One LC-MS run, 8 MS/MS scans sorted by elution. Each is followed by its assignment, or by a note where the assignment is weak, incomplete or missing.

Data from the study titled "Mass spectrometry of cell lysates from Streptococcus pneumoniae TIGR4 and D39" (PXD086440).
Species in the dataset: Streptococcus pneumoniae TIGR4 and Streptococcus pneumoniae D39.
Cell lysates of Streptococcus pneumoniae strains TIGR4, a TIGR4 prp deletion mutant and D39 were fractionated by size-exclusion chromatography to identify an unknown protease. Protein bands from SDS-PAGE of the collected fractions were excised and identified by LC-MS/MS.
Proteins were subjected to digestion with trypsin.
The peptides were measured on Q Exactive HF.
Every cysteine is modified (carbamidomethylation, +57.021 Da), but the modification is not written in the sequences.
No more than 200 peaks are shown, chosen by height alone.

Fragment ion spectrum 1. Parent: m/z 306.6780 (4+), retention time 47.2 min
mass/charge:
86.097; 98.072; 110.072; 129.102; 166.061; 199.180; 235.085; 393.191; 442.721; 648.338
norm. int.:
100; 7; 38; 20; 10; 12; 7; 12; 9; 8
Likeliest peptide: IILVHYNHSK 60% or anything else 40%
Fragment assignments:
y6++: 393.19
y7++: 442.72
y1-H2O: 129.10
a2: 199.18
imm(L/I): 86.10
imm(H): 110.07

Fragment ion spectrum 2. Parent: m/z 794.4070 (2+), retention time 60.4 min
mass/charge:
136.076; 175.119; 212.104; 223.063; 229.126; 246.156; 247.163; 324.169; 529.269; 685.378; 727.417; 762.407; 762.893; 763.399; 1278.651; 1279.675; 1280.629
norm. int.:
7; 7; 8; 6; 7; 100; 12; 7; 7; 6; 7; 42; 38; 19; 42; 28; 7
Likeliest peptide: AM(ox)PNLNVFRPADAR 90%
Matched intensity: 60% | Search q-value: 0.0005 | From protein: Probable transketolase (tkt, P22976) | Protein's organism: Streptococcus pneumoniae
Fragment assignments:
y1: 175.12
y2: 246.16
y5: 529.27
y6: 685.38
y2-NH3: 229.13
b12-CH4SO: 1278.65
p-CH4SO++: 762.41

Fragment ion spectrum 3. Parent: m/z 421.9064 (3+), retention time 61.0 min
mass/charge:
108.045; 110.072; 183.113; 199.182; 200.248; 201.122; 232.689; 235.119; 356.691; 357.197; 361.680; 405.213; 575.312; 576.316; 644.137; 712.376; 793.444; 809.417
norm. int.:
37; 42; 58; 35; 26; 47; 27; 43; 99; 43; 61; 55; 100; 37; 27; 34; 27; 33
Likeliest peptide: EVLLPHGLTER 90%
Matched intensity: 59% | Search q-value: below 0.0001 | From protein: Catabolite control protein A (ccpA, A0A0H2ZQ65) | Protein's organism: Streptococcus pneumoniae
Fragment assignments:
y3: 405.21
y5: 575.31
y6: 712.38
y6++: 356.69
y7: 809.42
a2: 201.12
internal PH: 235.12
imm(H): 110.07
y5 isotope: 576.32

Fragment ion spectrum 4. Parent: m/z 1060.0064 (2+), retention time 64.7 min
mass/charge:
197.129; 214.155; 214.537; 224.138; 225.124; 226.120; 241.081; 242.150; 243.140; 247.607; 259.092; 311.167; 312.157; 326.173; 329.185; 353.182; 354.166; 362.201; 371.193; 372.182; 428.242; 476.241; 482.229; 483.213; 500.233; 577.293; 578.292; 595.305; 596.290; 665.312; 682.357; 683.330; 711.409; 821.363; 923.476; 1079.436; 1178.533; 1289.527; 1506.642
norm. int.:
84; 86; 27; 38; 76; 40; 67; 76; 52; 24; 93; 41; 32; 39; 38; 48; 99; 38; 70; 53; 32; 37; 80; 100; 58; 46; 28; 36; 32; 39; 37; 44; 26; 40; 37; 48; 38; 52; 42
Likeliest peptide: QLEELSLQVEEDETNKTN 99%
Matched intensity: 69% | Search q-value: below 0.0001 | From protein: Aspartate--tRNA ligase (aspS, Q97ND6) | Protein's organism: Streptococcus pneumoniae
Fragment assignments:
y3: 362.20
y4: 476.24
y5: 577.29
y7: 821.36
y9: 1079.44
y10: 1178.53
b2: 242.15
b3: 371.19
b4: 500.23
y11-NH3: 1289.53
b2-H2O: 224.14
b2-NH3: 225.12
b3-H2O: 353.18
b3-NH3: 354.17
b4-H2O: 482.23
b4-NH3: 483.21
b5-H2O: 595.31
b5-NH3: 596.29
b6-NH3: 683.33
b8-H2O: 923.48
a2: 214.16
internal EE-H2O: 241.08
internal EE: 259.09
y5 isotope: 578.29

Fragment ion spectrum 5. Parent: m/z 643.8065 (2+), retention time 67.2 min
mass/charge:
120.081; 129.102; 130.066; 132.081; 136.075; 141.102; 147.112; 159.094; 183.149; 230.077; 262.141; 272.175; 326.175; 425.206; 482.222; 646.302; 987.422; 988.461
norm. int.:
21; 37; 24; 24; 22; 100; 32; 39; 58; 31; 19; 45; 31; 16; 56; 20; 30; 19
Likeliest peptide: LWDNLYGYDK 99%
Matched intensity: 52% | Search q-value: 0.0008 | From protein: Choline binding protein E (cbpE, A0A0H2ZNT8) | Protein's organism: Streptococcus pneumoniae
Fragment assignments:
y1: 147.11
y2: 262.14
y3: 425.21
y4: 482.22
y8: 987.42
y1-H2O: 129.10
a2: 272.18
internal DN: 230.08
imm(Y): 136.08
imm(W): 159.09

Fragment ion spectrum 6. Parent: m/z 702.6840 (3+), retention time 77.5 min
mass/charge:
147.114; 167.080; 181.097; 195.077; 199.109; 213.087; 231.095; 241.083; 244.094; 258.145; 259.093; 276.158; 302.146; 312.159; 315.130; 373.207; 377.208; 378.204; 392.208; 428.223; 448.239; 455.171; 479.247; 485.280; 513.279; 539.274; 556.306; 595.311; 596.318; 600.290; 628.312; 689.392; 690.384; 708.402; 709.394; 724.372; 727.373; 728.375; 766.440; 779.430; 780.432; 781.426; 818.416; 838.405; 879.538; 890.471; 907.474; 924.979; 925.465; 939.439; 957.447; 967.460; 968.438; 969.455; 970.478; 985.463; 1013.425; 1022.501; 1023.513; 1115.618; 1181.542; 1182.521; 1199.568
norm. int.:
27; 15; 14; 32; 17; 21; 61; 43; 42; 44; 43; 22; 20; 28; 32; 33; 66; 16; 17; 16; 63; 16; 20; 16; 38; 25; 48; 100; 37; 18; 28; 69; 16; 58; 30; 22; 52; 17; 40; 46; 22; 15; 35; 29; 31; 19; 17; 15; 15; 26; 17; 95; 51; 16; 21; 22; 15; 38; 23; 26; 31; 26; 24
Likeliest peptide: EEVDLRNEVDQAIFATEK 99%
Matched intensity: 60% | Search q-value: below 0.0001 | From protein: Chaperone protein DnaK (dnaK, Q04LY0) | Protein's organism: Streptococcus pneumoniae
Fragment assignments:
y1: 147.11
y2: 276.16
y3: 377.21
y4: 448.24
y5: 595.31
y6: 708.40
y7: 779.43
y8: 907.47
y9: 1022.50
b2: 259.09
b8: 985.46
b10: 1199.57
b10++: 600.29
y2-H2O: 258.15
y6-H2O: 690.38
y8-NH3: 890.47
b2-H2O: 241.08
b4-H2O: 455.17
b6-H2O: 724.37
b7-H2O: 838.41
b8-H2O: 967.46
b8-NH3: 968.44
b10-H2O: 1181.54
b10-NH3: 1182.52
a2: 231.10
internal NE: 244.09
internal DQA: 315.13
internal LRNE: 513.28
y5 isotope: 596.32
y7 isotope: 780.43
y9 isotope: 1023.51

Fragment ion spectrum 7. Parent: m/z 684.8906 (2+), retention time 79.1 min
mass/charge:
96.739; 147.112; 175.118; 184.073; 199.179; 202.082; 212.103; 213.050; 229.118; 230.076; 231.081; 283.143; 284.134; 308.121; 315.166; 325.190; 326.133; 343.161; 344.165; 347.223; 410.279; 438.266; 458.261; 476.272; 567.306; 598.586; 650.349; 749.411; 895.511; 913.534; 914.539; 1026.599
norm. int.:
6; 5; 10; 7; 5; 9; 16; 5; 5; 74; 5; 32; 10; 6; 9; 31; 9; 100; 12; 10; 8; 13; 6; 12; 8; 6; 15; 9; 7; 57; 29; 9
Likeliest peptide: NDLLPNLIETVK 99%
Matched intensity: 72% | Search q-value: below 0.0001 | From protein: LemA protein (lemA, A0A0H2ZNX9) | Protein's organism: Streptococcus pneumoniae
Fragment assignments:
y1: 147.11
y3: 347.22
y4: 476.27
y8: 913.53
y9: 1026.60
b2: 230.08
b3: 343.16
y4-H2O: 458.26
y8-H2O: 895.51
b2-NH3: 213.05
b3-NH3: 326.13
a2: 202.08
a3: 315.17
internal PN: 212.10
internal DL: 229.12
internal LLPN: 438.27
b2 isotope: 231.08
b3 isotope: 344.17
y8 isotope: 914.54

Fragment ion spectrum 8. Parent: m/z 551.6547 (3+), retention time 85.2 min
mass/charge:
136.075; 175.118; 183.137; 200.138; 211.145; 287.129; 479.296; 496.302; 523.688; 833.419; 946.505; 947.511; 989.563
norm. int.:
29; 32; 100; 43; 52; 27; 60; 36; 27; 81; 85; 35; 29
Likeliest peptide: QVGIVPILSSYIAHR 90%
Matched intensity: 71% | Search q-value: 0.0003 | From protein: DNA topoisomerase 4 subunit A (parC, P72525) | Protein's organism: Streptococcus pneumoniae
Fragment assignments:
y1: 175.12
y4: 496.30
y7: 833.42
y8: 946.51
b5-H2O: 479.30
a2: 200.14
internal PI: 211.15
imm(Y): 136.08
y8 isotope: 947.51